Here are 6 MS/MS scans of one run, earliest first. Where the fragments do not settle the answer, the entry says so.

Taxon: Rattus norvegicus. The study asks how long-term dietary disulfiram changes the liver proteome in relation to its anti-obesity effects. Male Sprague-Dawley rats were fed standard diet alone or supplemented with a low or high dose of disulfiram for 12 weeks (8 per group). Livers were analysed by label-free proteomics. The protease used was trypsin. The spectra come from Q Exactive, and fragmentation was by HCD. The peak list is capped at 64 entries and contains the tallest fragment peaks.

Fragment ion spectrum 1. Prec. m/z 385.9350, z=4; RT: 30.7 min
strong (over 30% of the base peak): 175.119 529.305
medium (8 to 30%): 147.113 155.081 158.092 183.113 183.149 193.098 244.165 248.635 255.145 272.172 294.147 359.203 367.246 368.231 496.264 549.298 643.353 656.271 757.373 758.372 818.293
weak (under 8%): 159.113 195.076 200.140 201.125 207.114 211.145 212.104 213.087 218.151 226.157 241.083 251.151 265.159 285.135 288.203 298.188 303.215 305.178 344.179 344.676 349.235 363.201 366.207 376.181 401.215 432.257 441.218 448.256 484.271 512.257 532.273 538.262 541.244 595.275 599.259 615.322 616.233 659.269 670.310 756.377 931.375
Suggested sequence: LNRDDDSDLHSPR with an M+1 precursor (prob. 90%)
Share of listed intensity explained: 30% | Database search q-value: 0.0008
Identified fragments:
175.119,y1+
272.172,y2+
359.203,y3+
496.264,y4+
248.635,y4++
305.178,y5++
931.375,b8+
158.092,y1-NH3+
255.145,y2-NH3+
200.140,a2+

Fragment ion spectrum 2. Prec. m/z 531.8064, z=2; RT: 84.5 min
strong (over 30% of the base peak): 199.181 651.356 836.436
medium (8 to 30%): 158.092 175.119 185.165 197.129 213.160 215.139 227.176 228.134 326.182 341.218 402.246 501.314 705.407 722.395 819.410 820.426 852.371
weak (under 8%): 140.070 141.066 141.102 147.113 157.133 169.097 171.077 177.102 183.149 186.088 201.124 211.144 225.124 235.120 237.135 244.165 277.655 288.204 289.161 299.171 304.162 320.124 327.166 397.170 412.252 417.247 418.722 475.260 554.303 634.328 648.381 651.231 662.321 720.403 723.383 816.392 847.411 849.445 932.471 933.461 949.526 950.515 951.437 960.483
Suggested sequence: LINAPHLER (prob. 99%)
Share of listed intensity explained: 66% | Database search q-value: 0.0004 | Peptide ends: one end was not made by the enzyme
Identified fragments:
175.119,y1+
304.162,y2+
417.247,y3+
554.303,y4+
277.655,y4++
651.356,y5+
326.182,y5++
722.395,y6+
836.436,y7+
418.722,y7++
949.526,y8+
475.260,y8++
227.176,b2+
341.218,b3+
412.252,b4+
158.092,y1-NH3+
634.328,y5-NH3+
819.410,y7-NH3+
199.181,a2+
141.102,AP-CO internal
169.097,AP internal
186.088,NA internal
228.134,IN internal
235.120,PH internal
299.171,INA internal

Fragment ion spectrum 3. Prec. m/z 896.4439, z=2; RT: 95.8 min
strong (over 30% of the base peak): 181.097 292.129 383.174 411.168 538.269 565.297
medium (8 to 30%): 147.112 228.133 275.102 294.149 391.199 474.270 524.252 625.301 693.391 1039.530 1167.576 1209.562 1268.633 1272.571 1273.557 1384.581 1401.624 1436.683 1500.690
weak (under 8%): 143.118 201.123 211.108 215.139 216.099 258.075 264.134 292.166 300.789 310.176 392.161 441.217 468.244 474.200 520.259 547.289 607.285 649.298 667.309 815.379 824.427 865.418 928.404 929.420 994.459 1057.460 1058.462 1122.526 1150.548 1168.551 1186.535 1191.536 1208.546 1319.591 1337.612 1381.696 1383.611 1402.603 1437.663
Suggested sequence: C[Pyro-carbamidomethyl]PGLLTQSQMKPGTYK (prob. 70%)
Identified fragments:
147.112,y1+
310.176,y2+
468.244,y4+
565.297,y5+
693.391,y6+
824.427,y7+
1039.530,y9+
520.259,y9++
1167.576,y10+
1268.633,y11+
1381.696,y12+
411.168,b4+
524.252,b5+
625.301,b6+
292.166,y2-H2O+
547.289,y5-H2O+
1150.548,y10-NH3+
607.285,b6-H2O+
1209.562,b11-H2O+
383.174,a4+

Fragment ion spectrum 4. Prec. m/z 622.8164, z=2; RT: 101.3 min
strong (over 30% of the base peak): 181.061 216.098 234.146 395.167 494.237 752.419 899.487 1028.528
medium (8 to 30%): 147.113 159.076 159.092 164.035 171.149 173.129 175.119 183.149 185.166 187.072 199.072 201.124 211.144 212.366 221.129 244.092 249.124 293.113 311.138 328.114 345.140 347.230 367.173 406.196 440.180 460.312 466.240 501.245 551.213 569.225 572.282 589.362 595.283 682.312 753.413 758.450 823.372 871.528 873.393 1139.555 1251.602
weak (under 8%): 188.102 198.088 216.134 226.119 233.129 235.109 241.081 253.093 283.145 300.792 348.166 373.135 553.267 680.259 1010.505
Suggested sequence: SQEFYELLSK with an M+1 precursor (prob. 99%)
Share of listed intensity explained: 52% | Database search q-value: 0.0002
Identified fragments:
147.113,y1+
234.146,y2+
347.230,y3+
460.312,y4+
589.362,y5+
752.419,y6+
899.487,y7+
1028.528,y8+
216.098,b2+
345.140,b3+
216.134,y2-H2O+
1139.555,y9-NH3+
198.088,b2-H2O+
199.072,b2-NH3+
328.114,b3-NH3+
188.102,a2+
173.129,LS-CO internal
201.124,LS internal
283.145,FY-CO internal
293.113,YE internal
311.138,FY internal
406.196,YEL internal
440.180,EFY internal
553.267,FYEL internal
569.225,EFYE internal

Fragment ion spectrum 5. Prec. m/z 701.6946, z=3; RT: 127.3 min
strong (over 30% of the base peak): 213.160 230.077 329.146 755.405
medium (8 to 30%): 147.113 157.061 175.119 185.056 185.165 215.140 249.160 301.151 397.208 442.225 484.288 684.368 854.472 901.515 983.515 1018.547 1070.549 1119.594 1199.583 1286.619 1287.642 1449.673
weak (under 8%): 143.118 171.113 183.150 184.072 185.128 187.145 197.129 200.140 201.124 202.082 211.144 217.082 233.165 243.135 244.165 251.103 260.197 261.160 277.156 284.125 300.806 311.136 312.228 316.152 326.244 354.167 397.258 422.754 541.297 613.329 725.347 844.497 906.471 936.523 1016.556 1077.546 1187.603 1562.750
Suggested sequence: NN[Deamidated]VLVLYSESEVAAESHLK (prob. 60%); else N[Deamidated]NVLVLYSESEVAAESHLK (prob. 35%)
Identified fragments for the leading candidate:
147.113,y1+
260.197,y2+
397.258,y3+
484.288,y4+
613.329,y5+
684.368,y6+
755.405,y7+
854.472,y8+
983.515,y9+
1070.549,y10+
1199.583,y11+
1286.619,y12+
725.347,y13++
230.077,b2+
329.146,b3+
442.225,b4+
541.297,b5+
311.136,b3-H2O+
202.082,a2+
301.151,a3+
143.118,VA-CO internal
171.113,VA internal
185.165,VL-CO internal
213.160,VL internal
217.082,SE internal
249.160,LY-CO internal
251.103,YS internal
277.156,LY internal
312.228,VLV internal
316.152,SEV internal
326.244,LVL internal

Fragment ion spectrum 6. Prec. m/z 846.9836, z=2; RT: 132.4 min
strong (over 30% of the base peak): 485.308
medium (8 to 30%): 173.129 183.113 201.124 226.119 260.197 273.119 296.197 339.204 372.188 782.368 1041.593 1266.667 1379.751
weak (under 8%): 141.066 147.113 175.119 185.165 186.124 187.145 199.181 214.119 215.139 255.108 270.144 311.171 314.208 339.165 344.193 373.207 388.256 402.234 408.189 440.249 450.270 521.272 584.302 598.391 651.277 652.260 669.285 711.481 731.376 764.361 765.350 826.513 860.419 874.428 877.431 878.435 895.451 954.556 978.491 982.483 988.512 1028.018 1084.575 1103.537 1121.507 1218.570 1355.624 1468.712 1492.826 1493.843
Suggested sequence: VTILN[Ammonia-loss]GASQDLIPQLK (prob. 70%)
Identified fragments:
147.113,y1+
260.197,y2+
388.256,y3+
485.308,y4+
598.391,y5+
711.481,y6+
954.556,y8+
1041.593,y9+
1266.667,y12+
1379.751,y13+
1492.826,y14+
201.124,b2+
314.208,b3+
982.483,b10+
183.113,b2-H2O+
296.197,b3-H2O+
173.129,a2+
187.145,TI-CO internal
215.139,TI internal
226.119,PQ internal
339.165,LN[Ammonia-loss]GA internal
339.204,IPQ internal